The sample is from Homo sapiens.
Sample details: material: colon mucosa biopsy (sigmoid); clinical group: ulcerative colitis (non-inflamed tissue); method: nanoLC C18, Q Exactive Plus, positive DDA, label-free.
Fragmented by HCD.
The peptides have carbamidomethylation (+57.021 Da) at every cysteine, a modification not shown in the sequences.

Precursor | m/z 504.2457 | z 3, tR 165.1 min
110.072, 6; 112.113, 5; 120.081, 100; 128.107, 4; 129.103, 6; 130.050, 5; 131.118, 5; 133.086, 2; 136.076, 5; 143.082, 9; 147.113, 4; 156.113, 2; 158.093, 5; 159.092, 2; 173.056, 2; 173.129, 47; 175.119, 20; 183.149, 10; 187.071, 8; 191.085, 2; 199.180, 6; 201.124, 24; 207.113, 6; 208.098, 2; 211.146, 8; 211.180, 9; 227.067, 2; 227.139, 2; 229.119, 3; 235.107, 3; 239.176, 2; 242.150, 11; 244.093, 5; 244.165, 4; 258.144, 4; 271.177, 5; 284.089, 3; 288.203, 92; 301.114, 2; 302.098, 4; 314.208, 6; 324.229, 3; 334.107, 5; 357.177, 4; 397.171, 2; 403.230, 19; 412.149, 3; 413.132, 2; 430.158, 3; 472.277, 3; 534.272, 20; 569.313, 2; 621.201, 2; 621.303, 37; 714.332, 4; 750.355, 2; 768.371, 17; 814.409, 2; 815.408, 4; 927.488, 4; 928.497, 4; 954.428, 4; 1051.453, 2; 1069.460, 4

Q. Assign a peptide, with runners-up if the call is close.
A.
#1 SLLQDGEFSMDLR, probability 0.99

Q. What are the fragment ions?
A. 120.08 is F immonium, 158.09 is y1-NH3, 173.06 is internal-DG, 173.13 is a2, 175.12 is y1, 187.07 is internal-GE, 201.12 is b2, 207.11 is internal-FS-CO, 229.12 is internal-DL, 235.11 is internal-FS, 242.15 is internal-LQ, 244.09 is internal-QD, 271.18 is y2-NH3, 284.09 is internal-DGE-H2O, 288.20 is y2, 301.11 is internal-QDG, 302.10 is internal-DGE, 314.21 is b3, 334.11 is internal-SMD, 357.18 is internal-LQD, 403.23 is y3, 430.16 is internal-QDGE, 534.27 is y4, 621.30 is y5, 750.36 is y6-H2O, 768.37 is y6, 954.43 is y8, 1051.45 is y9-H2O, 1069.46 is y9